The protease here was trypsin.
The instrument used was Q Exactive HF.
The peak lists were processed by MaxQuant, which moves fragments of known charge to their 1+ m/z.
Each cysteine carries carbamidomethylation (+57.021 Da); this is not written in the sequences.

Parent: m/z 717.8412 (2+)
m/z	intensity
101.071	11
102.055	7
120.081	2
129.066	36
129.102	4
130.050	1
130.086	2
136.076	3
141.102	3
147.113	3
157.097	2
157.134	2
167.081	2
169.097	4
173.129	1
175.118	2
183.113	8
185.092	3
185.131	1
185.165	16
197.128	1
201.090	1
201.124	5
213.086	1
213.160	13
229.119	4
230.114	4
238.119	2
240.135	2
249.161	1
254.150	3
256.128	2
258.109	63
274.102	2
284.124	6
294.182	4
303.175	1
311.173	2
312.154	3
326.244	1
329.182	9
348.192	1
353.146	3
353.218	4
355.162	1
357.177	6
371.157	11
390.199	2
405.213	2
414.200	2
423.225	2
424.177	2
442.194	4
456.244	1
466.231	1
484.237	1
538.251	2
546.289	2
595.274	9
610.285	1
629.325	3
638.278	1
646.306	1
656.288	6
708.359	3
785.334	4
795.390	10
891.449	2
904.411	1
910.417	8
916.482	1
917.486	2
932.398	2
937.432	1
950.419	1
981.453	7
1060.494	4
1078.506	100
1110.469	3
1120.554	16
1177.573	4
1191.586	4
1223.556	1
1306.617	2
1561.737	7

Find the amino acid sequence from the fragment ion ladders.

Precursor m/z = 717.8412, charge = 2+, neutral mass = 1433.668 Da.

With water plus a proton (19.018) as the starting point, the y ladder from the C-terminus reads:
y1 147.113: +128.095 = K
y2 294.182: +147.069 = F
y3 423.225: +129.043 = E
y4 538.251: +115.026 = D
y5 595.274: +57.023 = G
y6 708.359: +113.085 = L/I
y7 795.390: +87.031 = S
y8 910.417: +115.027 = D
y9 981.453: +71.036 = A
y10 1078.506: +97.053 = P
y11 1177.573: +99.067 = V
y12 1306.617: +129.044 = E
Subtract the last y ion from the whole peptide (MH+): 128.06 = a gap consistent with Q, or A + G

b ions: N-terminus first, starting mass one proton (1.007):
b ion 129.066: +128.059 = a gap consistent with Q, or A + G
b ion 258.109: +129.043 = E
b ion 357.177: +99.068 = V

So far the sequence reads (128.059 Da)EVPADSLGDEFK, with masses in place of the unread parts. L stands for leucine or isoleucine, which have the same mass.

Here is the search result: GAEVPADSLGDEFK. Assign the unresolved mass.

GA weighs 128.059, for the gap of 128.059.
Whole peptide: calculated 1433.667 Da, measured 1433.668.

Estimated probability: 99%
Fragment matches: 1078.506 y(10) | 258.109 b(3) | 129.066 b(2) | 371.157 int. PADS | 101.071 a(2) | 795.390 y(7) | 595.274 y(5) | 329.182 a(4) | 183.113 int. SL-H2O | 910.417 y(8) | 102.055 imm(E) | 981.453 y(9) | 357.177 b(4) | 284.124 int. PAD | 201.124 int. SL | 1060.494 y(10)-H2O | 294.182 y(2) | 229.119 int. EV | 169.097 int. PA | 1177.573 y(11) | 129.102 y(1)-H2O | 230.114 a(3) | 141.102 int. PA-CO | 147.113 y(1) | 708.359 y(6) | 1306.617 y(12) | 423.225 y(3) | 120.081 imm(F) | 405.213 y(3)-H2O | 538.251 y(4) | 130.086 y(1)-NH3 | 274.102 int. ADS | 484.237 int. PADSL | 173.129 int. SL-CO | 197.128 int. VP